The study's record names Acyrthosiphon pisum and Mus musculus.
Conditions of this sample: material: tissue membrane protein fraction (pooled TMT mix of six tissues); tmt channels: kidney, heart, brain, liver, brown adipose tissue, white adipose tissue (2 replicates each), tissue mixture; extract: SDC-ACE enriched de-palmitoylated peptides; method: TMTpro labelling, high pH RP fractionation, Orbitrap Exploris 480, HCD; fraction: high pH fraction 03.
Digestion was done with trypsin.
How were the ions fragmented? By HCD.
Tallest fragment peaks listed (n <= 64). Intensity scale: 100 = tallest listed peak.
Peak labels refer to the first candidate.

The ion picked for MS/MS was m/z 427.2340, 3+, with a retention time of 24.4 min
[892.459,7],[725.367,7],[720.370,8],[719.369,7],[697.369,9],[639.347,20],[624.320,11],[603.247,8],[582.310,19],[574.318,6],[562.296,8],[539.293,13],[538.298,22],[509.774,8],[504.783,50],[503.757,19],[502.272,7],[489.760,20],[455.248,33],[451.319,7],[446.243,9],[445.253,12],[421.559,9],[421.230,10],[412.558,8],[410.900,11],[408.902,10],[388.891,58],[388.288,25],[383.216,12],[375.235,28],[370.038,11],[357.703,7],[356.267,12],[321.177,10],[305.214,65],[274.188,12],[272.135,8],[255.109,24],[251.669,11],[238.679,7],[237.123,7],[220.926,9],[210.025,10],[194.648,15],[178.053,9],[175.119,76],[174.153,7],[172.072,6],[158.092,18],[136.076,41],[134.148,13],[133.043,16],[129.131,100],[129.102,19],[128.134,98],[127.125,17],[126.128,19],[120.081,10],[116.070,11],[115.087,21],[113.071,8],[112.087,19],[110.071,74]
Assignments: y1 at 175.119 | y2 at 274.188 | y3 at 375.235 | y4 at 538.298 | y5 at 639.347 | y8++ at 455.248 | y9++ at 504.783 | y10+++ at 388.891 | b2 at 272.135 | b6++ at 321.177 | b9++ at 503.757 | y1-NH3 at 158.092 | y8-NH3 at 892.459 | y8-H2O++ at 446.243 | y10-NH3++ at 574.318 | b2-NH3 at 255.109 | b6-NH3 at 624.320 | b7-NH3 at 725.367 | precursor-H2O+++ at 421.230 | precursor-NH3+++ at 421.559 | R-NH3 immonium at 112.087 | Y immonium at 136.076
Proposed sequence: DRVGGRTYTVR
Confidence in the match: 99%
Modified residues: none; Calculated monoisotopic mass: 1278.6793 Da; Precursor mass error: +0.7 ppm; Explained intensity: 39%; Backbone bonds with an ion: 8 of 10; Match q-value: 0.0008; From protein: Amine oxidase [flavin-containing] A (Maoa, Q64133); Neutral mass: 1278.680 Da